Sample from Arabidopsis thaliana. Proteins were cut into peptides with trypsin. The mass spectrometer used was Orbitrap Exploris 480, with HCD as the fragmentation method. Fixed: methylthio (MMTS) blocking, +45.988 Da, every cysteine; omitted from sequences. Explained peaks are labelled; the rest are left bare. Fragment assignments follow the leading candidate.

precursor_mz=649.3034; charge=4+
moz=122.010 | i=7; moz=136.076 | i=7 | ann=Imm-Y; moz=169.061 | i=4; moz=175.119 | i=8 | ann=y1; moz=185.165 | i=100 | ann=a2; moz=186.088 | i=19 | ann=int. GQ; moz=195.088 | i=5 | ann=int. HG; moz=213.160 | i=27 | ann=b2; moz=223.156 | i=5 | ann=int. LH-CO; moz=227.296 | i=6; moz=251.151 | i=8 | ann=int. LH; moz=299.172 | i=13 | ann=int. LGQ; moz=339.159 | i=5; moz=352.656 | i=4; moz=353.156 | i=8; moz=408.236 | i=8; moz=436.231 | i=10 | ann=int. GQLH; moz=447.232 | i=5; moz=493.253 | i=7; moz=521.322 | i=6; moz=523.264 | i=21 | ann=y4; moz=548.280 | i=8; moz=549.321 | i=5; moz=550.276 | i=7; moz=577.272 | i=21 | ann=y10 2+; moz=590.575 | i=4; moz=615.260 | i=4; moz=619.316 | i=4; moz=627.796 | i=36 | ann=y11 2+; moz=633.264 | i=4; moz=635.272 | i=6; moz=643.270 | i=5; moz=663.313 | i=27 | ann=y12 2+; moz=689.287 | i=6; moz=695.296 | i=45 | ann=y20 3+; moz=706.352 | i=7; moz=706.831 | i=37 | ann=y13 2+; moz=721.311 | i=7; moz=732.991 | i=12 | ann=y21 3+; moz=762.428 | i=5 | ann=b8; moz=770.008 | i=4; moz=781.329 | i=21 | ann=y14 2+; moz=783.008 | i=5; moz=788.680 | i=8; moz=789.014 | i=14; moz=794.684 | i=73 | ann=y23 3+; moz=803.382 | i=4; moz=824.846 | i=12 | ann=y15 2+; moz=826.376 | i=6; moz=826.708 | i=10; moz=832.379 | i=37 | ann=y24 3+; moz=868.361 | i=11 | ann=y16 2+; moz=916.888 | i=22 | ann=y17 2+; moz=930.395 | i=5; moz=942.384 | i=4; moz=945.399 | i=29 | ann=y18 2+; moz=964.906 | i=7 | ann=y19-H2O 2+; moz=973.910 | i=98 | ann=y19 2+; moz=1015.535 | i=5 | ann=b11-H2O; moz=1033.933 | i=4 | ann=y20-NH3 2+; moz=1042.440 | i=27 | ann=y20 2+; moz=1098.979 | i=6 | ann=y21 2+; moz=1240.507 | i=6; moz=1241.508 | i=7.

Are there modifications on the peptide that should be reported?
Modifications to report: none.

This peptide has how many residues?
Length: 25 residues.

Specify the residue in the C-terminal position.
Arginine, R.

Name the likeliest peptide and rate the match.
VLGQLHGGPSSCSATGTNRSDQYGR [99%]

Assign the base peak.
Identity of m/z 185.165: a2 - the first 2 residues (VL), charge 1+, minus CO.